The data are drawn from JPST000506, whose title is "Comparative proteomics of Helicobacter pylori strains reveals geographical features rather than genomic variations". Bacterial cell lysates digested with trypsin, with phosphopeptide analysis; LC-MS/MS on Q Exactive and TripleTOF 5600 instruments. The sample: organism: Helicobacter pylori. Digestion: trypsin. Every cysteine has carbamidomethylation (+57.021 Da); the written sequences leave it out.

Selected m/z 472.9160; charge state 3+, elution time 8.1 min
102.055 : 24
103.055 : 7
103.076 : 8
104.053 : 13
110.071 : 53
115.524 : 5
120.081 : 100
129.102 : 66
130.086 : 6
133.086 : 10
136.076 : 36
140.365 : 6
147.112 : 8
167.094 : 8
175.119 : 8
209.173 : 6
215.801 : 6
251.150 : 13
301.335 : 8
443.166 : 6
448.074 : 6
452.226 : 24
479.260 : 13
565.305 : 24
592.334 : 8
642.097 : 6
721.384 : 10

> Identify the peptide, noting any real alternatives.
HLEVLEMIYNR (0.99)

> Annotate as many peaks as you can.
102.055 immonium E; 104.053 immonium M; 110.071 immonium H; 136.076 immonium Y; 175.119 y1; 251.150 b2; 452.226 y3; 479.260 b4; 565.305 y4; 592.334 b5; 721.384 b6

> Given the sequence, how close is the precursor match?
Theoretical m/z = 472.9150, thus error = +2.1 ppm.

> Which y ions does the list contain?
y1, y3 and y4.

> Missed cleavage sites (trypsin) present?
None.